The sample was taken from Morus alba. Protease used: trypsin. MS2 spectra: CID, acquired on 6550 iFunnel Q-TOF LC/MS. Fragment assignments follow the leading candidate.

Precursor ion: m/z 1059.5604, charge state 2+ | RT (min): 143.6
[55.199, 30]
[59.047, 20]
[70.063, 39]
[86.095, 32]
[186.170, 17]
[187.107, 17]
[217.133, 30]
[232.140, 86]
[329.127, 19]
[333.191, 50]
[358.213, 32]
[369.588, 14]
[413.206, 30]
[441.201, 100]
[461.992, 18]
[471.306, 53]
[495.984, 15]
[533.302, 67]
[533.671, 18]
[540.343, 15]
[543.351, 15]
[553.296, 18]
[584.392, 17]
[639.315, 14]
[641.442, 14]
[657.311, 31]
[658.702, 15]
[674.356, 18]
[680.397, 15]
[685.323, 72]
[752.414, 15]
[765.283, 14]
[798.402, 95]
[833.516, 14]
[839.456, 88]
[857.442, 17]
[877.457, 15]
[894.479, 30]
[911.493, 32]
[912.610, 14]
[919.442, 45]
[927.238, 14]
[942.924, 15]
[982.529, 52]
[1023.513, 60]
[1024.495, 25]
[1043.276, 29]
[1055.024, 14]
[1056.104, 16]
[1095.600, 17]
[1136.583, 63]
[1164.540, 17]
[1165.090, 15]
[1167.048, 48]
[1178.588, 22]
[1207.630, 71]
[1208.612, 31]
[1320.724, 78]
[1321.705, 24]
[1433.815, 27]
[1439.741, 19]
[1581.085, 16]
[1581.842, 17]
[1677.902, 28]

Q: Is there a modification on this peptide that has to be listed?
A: Yes, the peptide is modified: cyclisation to pyroglutamate on the N-terminus.

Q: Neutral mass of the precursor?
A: Taking the proton mass 1.00728 off the m/z and then multiplying by 2 gives 2117.106 Da.

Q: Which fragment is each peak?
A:
232.14	y2
333.19	y3
533.30	y5
894.48	y8
1023.51	y9
1136.58	y10
1207.63	y11
1320.72	y12
1433.82	y13
1677.90	y15
839.46	y15++
441.20	b4
685.32	b6
798.40	b7
911.49	b8
982.53	b9
1095.60	b10
877.46	y8-NH3
413.21	a4
358.21	int. LPF
70.06	imm P
86.10	imm L/I

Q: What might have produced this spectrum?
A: [-17.0265]-QTDLPFLLAIEDVFSITGR
Match probability: 0.99
Other candidates: -